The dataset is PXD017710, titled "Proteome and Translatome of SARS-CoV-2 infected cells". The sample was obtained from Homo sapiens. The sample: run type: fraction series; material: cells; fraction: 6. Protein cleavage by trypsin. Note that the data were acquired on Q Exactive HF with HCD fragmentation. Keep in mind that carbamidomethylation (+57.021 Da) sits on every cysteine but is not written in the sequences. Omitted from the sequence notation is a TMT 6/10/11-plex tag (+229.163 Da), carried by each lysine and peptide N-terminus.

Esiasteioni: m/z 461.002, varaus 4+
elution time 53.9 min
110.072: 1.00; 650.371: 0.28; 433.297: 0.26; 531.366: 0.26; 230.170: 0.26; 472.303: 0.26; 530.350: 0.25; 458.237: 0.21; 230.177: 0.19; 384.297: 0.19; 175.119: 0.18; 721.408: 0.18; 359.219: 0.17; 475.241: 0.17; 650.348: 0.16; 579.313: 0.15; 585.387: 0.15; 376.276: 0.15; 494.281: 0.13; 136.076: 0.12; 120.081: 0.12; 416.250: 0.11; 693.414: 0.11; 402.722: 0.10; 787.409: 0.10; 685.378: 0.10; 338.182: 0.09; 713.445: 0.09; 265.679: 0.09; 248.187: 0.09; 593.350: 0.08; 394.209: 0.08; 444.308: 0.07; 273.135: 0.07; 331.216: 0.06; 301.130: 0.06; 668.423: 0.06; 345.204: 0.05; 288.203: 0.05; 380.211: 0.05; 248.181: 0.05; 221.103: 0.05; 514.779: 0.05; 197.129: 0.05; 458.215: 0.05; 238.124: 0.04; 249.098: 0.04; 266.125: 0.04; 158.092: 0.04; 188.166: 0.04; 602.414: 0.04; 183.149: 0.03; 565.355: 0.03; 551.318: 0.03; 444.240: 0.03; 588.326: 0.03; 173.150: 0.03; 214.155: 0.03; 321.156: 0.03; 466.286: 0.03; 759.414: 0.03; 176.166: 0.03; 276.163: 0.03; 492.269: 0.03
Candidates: {"WYAHQLQPIHYR": "99%"}
Chemical formula: C85[13C]4H126N23[15N]O19; Calculated mass: 1839.9736 Da; Share of listed intensity explained: 42%; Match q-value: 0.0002; Protein match: MAP kinase-activating death domain protein (MADD, Q8WXG6); Position in protein: 582-593
Fragment assignments:
* 110.072 = imm. H
* 136.076 = imm. Y
* 158.092 = y1-NH3
* 175.119 = y1
* 230.170 = whole tag
* 238.124 = y3^2
* 321.156 = y2-NH3
* 338.182 = y2
* 394.209 = b4^2
* 416.250 = b1
* 458.215 = y3-NH3
* 458.237 = b5^2
* 475.241 = y3
* 514.779 = b6^2
* 551.318 = a2
* 579.313 = b2
* 588.326 = y4
* 650.348 = b3
* 685.378 = y5
* 759.414 = a4
* 787.409 = b4
Further peaks fit a co-eluting peptide: TYVGAMPGK, 3+, precursor 461.27. Ions: y1 376.276, y2 433.297, b2 494.281, y3 530.350, b3 593.350, b4 650.371, b5 721.408